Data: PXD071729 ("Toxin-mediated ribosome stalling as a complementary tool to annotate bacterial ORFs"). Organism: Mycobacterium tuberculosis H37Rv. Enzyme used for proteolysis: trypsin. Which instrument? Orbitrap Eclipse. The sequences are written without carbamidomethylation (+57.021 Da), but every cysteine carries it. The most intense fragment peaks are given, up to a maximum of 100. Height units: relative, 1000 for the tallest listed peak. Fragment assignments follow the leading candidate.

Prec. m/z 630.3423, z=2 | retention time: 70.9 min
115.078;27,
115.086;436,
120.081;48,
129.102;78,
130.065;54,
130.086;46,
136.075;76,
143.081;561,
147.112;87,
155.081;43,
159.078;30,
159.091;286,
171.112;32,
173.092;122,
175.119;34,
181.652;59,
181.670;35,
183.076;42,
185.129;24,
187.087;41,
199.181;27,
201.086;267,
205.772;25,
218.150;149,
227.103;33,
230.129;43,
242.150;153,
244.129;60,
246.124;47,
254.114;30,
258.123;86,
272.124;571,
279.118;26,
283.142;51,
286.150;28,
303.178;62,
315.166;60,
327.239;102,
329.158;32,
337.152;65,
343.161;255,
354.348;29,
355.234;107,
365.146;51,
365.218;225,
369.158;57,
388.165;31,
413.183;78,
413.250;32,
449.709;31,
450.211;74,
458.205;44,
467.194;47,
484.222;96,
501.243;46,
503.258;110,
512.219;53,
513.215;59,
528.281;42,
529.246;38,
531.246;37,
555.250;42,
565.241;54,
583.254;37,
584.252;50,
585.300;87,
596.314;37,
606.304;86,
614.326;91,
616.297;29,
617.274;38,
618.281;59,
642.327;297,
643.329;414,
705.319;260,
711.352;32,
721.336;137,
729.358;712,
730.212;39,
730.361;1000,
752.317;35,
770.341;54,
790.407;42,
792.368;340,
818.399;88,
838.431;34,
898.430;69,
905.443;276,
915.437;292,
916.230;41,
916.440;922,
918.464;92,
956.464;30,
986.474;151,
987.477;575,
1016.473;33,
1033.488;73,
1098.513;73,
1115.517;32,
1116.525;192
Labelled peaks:
- y1 +R, 175.119
- y6, 606.304
- y7 +N[Deamidated], 721.336
- y8 +A, 792.368
- y9 +I, 905.443
- b2 +LG, 171.112
- b3 +A, 242.150
- b4 +L, 355.234
- a4, 327.239
Rank 1: LGALIAN[Deamidated]GAAMTR, probability 60%